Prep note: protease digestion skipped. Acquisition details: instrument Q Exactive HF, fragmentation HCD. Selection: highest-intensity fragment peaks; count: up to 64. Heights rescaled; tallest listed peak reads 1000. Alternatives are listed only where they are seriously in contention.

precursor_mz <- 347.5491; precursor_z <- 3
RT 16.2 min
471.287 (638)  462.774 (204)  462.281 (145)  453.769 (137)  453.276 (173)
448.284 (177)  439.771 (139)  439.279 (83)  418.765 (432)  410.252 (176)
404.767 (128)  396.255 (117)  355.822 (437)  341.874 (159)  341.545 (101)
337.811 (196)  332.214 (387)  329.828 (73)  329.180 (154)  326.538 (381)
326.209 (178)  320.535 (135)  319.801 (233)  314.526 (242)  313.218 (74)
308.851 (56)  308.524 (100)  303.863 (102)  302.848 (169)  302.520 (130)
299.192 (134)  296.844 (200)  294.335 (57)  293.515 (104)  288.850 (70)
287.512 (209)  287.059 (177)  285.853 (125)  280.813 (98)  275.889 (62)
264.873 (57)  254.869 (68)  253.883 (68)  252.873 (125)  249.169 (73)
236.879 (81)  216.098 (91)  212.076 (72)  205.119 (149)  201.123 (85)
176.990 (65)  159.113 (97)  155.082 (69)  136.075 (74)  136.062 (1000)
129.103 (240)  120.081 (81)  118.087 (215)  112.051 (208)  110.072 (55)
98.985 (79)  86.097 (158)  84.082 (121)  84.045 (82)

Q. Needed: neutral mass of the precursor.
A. From (m/z − 1.00728) × 3 we get 1039.625 Da.

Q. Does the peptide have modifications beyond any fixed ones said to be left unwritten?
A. Modifications to report: none.

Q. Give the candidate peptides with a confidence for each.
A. RLARKPNSV
Estimated probability: 0.95

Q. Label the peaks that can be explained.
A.
m/z 118.087: y1
m/z 205.119: y2
m/z 249.169: b4^2
m/z 313.218: b5^2
m/z 418.765: b7^2
m/z 462.281: b8^2
m/z 410.252: b7-NH3^2
m/z 453.276: b8-H2O^2
m/z 453.769: b8-NH3^2
m/z 341.545: precursor-H2O^3
m/z 341.874: precursor-NH3^3
m/z 84.082: immonium K-NH3
m/z 86.097: immonium L/I

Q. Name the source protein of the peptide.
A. Developmentally-regulated GTP-binding protein 2 (DRG2, P55039), residues 258 to 266.